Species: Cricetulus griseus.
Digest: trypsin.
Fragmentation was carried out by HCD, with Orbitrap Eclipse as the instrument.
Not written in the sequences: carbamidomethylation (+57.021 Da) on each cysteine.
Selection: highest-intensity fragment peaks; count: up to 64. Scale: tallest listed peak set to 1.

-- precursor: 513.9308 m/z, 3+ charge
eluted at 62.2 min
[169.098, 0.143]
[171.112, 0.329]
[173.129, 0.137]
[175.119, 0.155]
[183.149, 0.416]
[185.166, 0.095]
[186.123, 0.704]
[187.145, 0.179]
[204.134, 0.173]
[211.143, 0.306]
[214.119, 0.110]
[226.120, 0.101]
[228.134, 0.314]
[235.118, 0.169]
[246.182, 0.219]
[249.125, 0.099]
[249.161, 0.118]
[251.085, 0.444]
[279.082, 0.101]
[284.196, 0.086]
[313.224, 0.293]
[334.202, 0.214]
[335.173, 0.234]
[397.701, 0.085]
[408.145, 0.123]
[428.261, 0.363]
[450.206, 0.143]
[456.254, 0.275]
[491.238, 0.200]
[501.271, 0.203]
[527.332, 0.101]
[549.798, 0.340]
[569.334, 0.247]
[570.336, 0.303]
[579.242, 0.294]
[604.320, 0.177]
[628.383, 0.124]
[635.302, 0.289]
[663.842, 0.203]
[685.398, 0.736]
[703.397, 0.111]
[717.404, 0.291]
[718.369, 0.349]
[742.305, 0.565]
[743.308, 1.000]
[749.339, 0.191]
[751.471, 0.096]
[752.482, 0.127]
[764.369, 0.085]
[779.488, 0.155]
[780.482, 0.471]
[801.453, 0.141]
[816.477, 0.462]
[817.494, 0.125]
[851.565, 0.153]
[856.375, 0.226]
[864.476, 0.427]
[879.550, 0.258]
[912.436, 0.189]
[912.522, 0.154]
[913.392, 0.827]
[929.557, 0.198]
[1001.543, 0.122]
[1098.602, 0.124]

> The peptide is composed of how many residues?
It has 13 residues.

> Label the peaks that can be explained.
y1 +R = 175.119, y4 +MQG = 491.238, y5 +I = 604.320, y6 +L = 717.404, y7 +F = 864.476, y8 +H = 1001.543, y8^2 = 501.271, y9 +P = 1098.602, y9^2 = 549.798, y11^2 +NN = 663.842, b2 +NV = 214.119, a2 = 186.123

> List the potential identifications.
1. NVNNPHFLIMQGR - 0.99

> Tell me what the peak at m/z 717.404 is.
Assignment for m/z 717.404: y6, i.e. the last 6 residues (LIMQGR), charge 1+.

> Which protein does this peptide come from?
Structural maintenance of chromosomes protein (Smc2, A0A9J7JAN7), residues 137 to 149.